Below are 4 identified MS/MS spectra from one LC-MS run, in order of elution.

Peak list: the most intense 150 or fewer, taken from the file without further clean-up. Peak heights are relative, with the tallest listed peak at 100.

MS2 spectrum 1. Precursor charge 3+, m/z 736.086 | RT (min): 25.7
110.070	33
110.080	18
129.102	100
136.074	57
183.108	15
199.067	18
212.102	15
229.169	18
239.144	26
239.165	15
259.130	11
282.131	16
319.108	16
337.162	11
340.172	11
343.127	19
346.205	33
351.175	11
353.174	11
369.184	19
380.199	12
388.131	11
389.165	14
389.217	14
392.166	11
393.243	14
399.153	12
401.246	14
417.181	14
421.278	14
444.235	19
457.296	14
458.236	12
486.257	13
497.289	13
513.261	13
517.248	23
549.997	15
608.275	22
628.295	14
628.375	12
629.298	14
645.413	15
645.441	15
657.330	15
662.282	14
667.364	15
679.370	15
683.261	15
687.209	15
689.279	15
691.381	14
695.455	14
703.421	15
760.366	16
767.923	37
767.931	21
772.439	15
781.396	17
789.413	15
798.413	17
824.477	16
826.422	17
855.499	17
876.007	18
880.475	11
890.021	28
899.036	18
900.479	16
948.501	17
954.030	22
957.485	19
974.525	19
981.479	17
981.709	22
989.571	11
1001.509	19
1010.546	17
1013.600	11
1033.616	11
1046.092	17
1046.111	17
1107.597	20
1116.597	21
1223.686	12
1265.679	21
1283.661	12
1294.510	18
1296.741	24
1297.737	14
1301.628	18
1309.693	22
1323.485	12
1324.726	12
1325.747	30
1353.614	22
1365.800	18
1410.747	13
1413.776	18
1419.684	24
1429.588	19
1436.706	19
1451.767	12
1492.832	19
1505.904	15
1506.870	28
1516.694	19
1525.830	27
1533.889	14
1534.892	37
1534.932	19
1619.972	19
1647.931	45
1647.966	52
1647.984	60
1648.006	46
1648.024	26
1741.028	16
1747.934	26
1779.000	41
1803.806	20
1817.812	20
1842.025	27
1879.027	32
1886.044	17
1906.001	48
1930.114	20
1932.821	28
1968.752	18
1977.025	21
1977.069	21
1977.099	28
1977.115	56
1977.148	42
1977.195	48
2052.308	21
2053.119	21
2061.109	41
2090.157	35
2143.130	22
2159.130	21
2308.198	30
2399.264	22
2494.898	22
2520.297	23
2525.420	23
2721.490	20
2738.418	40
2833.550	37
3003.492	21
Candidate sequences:
#1 PPKPVSKMRMATPLLMQALP: 90%
Formula: C99H172N26O24S3 | From protein: HLA class II histocompatibility antigen gamma chain (CD74, P04233) | Position in protein: 100-119 | Neutral mass: 2205.236 Da
Assigned peaks:
  1223.686 b11
  1324.726 b12
  1534.892 b14
  767.931 b14 2+
  1647.931 b15
  824.477 b15 2+
  1779.000 b16
  890.021 b16 2+
  954.030 b17 2+
  989.571 b18 2+
  1046.092 b19 2+
  1296.741 a12
  1506.870 a14
  1619.972 a15
  1297.737 a12 isotope

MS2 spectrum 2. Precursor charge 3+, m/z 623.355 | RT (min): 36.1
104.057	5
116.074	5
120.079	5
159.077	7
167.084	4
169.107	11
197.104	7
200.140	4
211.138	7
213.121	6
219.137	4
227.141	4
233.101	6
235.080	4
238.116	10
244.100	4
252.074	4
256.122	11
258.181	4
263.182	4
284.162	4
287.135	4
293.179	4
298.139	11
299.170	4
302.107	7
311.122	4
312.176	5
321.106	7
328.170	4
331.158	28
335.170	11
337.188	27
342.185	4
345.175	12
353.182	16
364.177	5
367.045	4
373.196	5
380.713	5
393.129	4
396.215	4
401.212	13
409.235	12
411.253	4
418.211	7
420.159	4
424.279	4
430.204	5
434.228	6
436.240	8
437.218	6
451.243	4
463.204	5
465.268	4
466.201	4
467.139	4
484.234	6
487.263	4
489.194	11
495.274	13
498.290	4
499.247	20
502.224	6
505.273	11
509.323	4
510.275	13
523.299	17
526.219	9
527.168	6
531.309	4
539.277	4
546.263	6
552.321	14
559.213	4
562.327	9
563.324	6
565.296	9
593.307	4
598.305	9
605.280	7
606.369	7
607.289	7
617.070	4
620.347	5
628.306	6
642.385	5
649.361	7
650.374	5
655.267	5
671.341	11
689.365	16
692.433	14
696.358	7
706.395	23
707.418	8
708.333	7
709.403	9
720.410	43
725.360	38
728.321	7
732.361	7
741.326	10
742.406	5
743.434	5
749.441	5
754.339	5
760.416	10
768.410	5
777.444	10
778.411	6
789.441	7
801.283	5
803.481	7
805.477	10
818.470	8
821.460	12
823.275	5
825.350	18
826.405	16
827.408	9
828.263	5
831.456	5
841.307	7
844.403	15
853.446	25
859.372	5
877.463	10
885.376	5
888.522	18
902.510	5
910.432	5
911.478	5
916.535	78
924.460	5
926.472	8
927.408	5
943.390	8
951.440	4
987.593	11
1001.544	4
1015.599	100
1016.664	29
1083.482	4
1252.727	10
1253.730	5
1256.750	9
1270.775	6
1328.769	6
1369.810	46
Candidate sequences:
#1 LPPPFPAPVVPASVPAPSAG: 90%
Formula: C90H138N20O23 | From protein: ADP-ribosylation factor-binding protein GGA3 (GGA3, Q9NZ52) | Position in protein: 461-480 | Neutral mass: 1867.043 Da
Assigned peaks:
  331.158 y4
  499.247 y6
  598.305 y7
  853.446 y10
  211.138 b2
  552.321 b5
  649.361 b6
  720.410 b7
  916.535 b9
  1015.599 b10
  1369.810 b14
  1252.727 b13-H2O
  987.593 a10
  284.162 internal SVP
  342.185 internal PPF
  353.182 internal PAPS
  510.275 internal PPFPA
  120.079 immonium F
  650.374 b6 isotope
  1253.730 b13-H2O isotope

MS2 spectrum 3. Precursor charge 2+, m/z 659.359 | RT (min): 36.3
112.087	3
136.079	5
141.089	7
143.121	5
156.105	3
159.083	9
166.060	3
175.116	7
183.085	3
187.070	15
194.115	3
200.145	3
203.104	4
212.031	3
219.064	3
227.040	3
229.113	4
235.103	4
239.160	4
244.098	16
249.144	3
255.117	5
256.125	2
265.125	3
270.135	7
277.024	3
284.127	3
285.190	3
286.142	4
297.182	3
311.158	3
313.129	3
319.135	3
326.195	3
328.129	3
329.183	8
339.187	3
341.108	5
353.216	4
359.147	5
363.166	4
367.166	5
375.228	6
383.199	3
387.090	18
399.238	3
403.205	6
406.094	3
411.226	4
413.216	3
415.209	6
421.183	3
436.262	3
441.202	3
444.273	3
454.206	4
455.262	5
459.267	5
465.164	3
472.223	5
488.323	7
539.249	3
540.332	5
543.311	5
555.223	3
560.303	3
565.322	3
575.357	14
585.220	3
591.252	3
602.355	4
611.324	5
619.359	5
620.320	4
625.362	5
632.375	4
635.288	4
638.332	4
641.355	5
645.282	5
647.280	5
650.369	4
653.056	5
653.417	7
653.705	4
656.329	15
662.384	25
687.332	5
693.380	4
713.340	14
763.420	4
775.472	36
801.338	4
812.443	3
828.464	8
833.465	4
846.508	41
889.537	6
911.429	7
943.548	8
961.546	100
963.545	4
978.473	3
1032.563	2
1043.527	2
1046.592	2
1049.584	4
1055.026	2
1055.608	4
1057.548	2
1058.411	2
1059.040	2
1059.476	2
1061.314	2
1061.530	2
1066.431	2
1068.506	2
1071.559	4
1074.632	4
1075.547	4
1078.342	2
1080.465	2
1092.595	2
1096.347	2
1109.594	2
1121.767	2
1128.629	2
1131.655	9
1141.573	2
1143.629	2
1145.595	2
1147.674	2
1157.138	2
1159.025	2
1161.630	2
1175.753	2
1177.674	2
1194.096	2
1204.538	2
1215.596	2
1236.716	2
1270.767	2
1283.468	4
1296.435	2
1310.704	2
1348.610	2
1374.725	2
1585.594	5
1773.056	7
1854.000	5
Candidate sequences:
#1 DAGLDALSSIISR: 99%
Formula: C55H96N16O21 | From protein: Syntaxin-8 (STX8, Q9UNK0) | Position in protein: 152-164 | Neutral mass: 1316.703 Da
Assigned peaks:
  175.116 y1
  375.228 y3
  488.323 y4
  575.357 y5
  662.384 y6
  775.472 y7
  846.508 y8
  961.546 y9
  1074.632 y10
  1131.655 y11
  187.070 b2
  244.098 b3
  472.223 b5
  656.329 b7
  1143.629 b12
  828.464 y8-H2O
  943.548 y9-H2O
  454.206 b5-H2O
  638.332 b7-H2O
  159.083 a2
  650.369 parent-H2O 2+
  286.142 internal GLD
  112.087 immonium R-NH3

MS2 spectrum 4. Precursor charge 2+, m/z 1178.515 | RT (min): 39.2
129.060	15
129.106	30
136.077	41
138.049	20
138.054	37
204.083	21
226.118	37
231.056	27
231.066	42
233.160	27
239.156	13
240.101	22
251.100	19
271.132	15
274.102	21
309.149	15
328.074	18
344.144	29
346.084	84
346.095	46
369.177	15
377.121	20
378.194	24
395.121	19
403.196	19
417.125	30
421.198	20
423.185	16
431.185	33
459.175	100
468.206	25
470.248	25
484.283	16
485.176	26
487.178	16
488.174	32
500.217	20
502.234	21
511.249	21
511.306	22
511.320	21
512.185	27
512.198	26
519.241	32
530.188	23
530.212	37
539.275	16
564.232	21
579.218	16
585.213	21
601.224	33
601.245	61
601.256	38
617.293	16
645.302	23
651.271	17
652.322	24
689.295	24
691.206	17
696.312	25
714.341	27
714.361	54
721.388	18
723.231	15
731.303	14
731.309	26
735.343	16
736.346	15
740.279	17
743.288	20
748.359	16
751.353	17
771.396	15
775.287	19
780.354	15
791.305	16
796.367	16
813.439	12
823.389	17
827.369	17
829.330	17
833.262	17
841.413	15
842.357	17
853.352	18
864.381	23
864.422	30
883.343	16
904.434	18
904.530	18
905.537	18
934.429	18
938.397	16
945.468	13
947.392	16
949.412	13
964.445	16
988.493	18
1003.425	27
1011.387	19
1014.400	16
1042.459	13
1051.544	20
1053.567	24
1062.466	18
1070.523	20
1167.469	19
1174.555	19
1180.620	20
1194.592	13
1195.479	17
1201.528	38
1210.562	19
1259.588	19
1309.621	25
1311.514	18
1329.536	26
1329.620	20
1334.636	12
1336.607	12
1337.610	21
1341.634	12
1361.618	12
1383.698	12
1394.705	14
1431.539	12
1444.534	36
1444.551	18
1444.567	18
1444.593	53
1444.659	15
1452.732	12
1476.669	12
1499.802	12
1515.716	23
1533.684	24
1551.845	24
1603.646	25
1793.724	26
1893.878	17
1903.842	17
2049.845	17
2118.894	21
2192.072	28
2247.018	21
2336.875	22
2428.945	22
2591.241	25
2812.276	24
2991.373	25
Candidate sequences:
#1 DDDIAALVVDNGSGMCKAGFAGDD: 90%
Formula: C96H150N26O39S2 | From protein: Actin, cytoplasmic 1 (ACTB, P60709) | Position in protein: 2-25 | Neutral mass: 2355.015 Da
Assigned peaks:
  377.121 y4
  780.354 y8
  883.343 y9
  1014.400 y10
  1329.536 y14
  1444.551 y15
  949.412 y20 2+
  231.066 b2
  346.084 b3
  459.175 b4
  530.212 b5
  601.245 b6
  714.341 b7
  1311.514 y14-H2O
  328.074 b3-H2O
  512.198 b5-H2O
  696.312 b7-H2O
  431.185 a4

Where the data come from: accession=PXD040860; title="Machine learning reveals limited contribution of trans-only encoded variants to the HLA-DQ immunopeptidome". Sample source (organism): Homo sapiens. Experimental condition: run type: fraction series; strain: IHW09075; material: HLA-homozygous B lymphoblastoid cells; medium: RPMI with 15% fetal bovine serum and sodium pyruvate; extract: HLA-DQ-bound peptides (SPVL3 antibody affinity eluate); fraction: RP-HPLC fraction 24. Which protease was used? None; the peptides were measured undigested. What were the spectra measured on? TripleTOF 5600.